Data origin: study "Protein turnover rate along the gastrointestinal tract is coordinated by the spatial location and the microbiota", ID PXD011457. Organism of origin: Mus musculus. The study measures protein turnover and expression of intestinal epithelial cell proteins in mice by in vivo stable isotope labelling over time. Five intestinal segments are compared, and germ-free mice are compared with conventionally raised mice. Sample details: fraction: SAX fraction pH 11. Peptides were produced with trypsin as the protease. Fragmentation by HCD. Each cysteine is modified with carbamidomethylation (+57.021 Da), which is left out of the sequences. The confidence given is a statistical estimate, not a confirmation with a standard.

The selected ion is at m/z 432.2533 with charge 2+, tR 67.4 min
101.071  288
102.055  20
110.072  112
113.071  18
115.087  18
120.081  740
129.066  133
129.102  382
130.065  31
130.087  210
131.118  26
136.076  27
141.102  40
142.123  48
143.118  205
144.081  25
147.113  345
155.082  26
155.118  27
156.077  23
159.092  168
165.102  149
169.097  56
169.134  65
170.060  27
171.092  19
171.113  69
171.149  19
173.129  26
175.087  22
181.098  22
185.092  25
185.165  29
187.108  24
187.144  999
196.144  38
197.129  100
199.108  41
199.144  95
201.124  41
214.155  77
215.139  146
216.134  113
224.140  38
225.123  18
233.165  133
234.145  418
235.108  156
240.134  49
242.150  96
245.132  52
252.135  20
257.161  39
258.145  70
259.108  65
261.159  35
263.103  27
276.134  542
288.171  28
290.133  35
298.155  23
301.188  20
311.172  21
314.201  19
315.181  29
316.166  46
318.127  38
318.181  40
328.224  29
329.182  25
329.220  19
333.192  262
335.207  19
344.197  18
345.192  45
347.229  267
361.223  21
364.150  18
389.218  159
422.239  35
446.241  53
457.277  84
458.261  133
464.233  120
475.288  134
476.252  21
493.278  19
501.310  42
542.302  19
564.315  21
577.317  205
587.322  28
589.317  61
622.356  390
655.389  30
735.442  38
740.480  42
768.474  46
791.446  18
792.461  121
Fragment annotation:
  147.11 y1 +K
  234.15 y2 +S
  347.23 y3 +I
  475.29 y4 +Q
  622.36 y5 +F
  735.44 y6 +L
  792.46 y7 +G
  129.07 b2 +AG
  242.15 b3 +L
  389.22 b4 +F
  129.10 y1-18
  130.09 y1-17
  216.13 y2-18
  329.22 y3-18
  457.28 y4-18
  458.26 y4-17
  224.14 b3-18
  101.07 a2
  214.16 a3
  361.22 a4
  311.17 internal QIS-18
  318.18 internal GLF
  329.18 internal QIS
  446.24 internal GLFQ
  476.25 internal FQIS
  120.08 imm F
Top candidate: AGLFQISK 99%
Modified residues: none
Elemental formula: C40H66N10O11
Precursor mass error: +0.9 ppm
Explained intensity: 45%
Backbone bonds with an ion: 7 of 7
Organism: Mus musculus